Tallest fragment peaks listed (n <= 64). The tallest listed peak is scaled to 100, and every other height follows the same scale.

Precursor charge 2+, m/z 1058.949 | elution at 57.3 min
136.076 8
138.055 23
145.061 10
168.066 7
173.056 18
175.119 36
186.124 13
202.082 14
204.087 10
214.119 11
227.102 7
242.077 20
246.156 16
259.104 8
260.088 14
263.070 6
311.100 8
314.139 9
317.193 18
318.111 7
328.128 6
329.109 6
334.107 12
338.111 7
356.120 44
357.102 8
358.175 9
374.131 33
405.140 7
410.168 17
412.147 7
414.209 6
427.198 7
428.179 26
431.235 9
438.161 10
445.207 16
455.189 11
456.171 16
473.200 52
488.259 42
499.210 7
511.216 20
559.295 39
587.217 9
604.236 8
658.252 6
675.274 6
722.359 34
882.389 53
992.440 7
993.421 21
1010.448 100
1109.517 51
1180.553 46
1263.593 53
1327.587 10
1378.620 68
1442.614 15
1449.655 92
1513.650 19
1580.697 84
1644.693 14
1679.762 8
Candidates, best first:
* DGSNVMADM(+15.99)AVQC(+57.02)YAGNAAR - 0.99
Monoisotopic mass: 2115.8772 Da
Matched intensity: 86%
Backbone bonds with an ion: 18 of 19
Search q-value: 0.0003
Protein: Urocanate hydratase (hutU, Q73JG9)
Measured neutral mass: 2115.883 Da
Order not shown by the fragments: D1-G2
Fragment assignments: y1 at 175.12 | y2 at 246.16 | y3 at 317.19 | y4 at 431.24 | y5 at 488.26 | y6 at 559.30 | y7 at 722.36 | y8 at 882.39 | y9 at 1010.45 | y10 at 1109.52 | y11 at 1180.55 | y12 at 1327.59 | y13 at 1442.61 | y14 at 1513.65 | y15 at 1644.69 | b2 at 173.06 | b3 at 260.09 | b4 at 374.13 | b5 at 473.20 | b6 at 604.24 | b7 at 675.27 | y4-NH3 at 414.21 | y9-NH3 at 993.42 | y12-CH4SO at 1263.59 | y13-CH4SO at 1378.62 | y14-CH4SO at 1449.66 | y15-CH4SO at 1580.70 | y16-CH4SO at 1679.76 | b3-H2O at 242.08 | b4-H2O at 356.12 | b4-NH3 at 357.10 | b5-H2O at 455.19 | b5-NH3 at 456.17 | b6-NH3 at 587.22 | b7-NH3 at 658.25 | a2 at 145.06 | a5 at 445.21 | int NV-CO at 186.12 | int SN at 202.08 | int NV at 214.12 | int GSN at 259.10 | int DM(+15.99) at 263.07 | int MAD at 318.11 | int ADM(+15.99) at 334.11 | int GSNV at 358.18 | Imm-Y at 136.08

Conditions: Taxon: Treponema denticola ATCC 35405. The sample: strain: ATCC 35405. Proteins were digested with trypsin. Mass spectrometer Q Exactive, fragmentation HCD.